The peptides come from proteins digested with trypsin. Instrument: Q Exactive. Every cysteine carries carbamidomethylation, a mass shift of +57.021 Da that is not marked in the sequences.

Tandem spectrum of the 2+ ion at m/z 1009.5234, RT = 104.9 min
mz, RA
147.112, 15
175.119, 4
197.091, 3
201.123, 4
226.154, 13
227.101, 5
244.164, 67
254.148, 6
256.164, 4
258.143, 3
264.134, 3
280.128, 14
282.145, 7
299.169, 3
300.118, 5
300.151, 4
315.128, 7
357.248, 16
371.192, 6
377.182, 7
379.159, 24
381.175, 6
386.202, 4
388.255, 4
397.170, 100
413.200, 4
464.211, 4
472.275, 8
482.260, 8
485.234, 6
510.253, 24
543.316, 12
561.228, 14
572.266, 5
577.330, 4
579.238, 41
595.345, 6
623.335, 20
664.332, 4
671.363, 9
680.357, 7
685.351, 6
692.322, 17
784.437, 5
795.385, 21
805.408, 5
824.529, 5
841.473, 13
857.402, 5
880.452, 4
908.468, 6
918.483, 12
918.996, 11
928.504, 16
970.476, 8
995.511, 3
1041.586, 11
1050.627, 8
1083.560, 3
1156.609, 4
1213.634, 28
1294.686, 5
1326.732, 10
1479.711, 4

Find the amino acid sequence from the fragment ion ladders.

Charge 2+ and m/z 1009.5234 put the neutral mass of the precursor at 2017.032 Da.

y ions: C-terminus first, starting mass water plus a proton (19.018):
y1 147.112: +128.094 = K
y2 244.164: +97.052 = P
y3 357.248: +113.084 = L/I
y4 472.275: +115.027 = D
y5 543.316: +71.041 = A
y6 671.363: +128.047 = Q
y8 841.473: +170.110 = possibly A + V, or G + L/I (order not shown)
y9 928.504: +87.031 = S
y10 1041.586: +113.082 = L/I
y11 1156.609: +115.023 = D
y12 1213.634: +57.025 = G
Remaining mass between the last y ion and MH+: 804.41 = a gap of unknown composition

Take a proton (1.007) as the start and read the b series from the N-terminus:
b? 280.128: +279.121 = a gap of unknown composition
b? 377.182: +97.054 = P
b? 464.211: +87.029 = S
b? 579.238: +115.027 = D
b? 692.322: +113.084 = L/I
b? 805.408: +113.086 = L/I

That gives [279.121 Da]PSDLLGDLS[170.110 Da]QADLPK; these steps do not settle the rest. Each L may be isoleucine.

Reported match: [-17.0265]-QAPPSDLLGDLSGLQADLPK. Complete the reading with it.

- [-17.0265]-QAP: calculated 279.122, observed 279.121
- GL: calculated 170.106, observed 170.110
Total: 2017.037 Da calculated, 2017.032 Da from the precursor.

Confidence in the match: 99%
Fragment annotation: 147.112: y1 | 201.123: int(LS) | 226.154: y2-H2O | 244.164: y2 | 258.143: int(LSG) | 264.134: int(PPS-H2O) | 280.128: b3 | 282.145: int(PPS) | 299.169: int(GLQ) | 300.118: int(PSD) | 300.151: int(ADL) | 315.128: int(QAD) | 357.248: y3 | 377.182: b4 | 386.202: int(SGLQ) | 397.170: int(PPSD) | 413.200: int(PSDL) | 464.211: b5 | 472.275: y4 | 510.253: int(PPSDL) | 543.316: y5 | 561.228: b6-H2O | 579.238: b6 | 623.335: int(PPSDLL) | 671.363: y6 | 692.322: b7 | 805.408: b8 | 841.473: y8 | 918.483: y18++ | 928.504: y9 | 1041.586: y10 | 1156.609: y11 | 1213.634: y12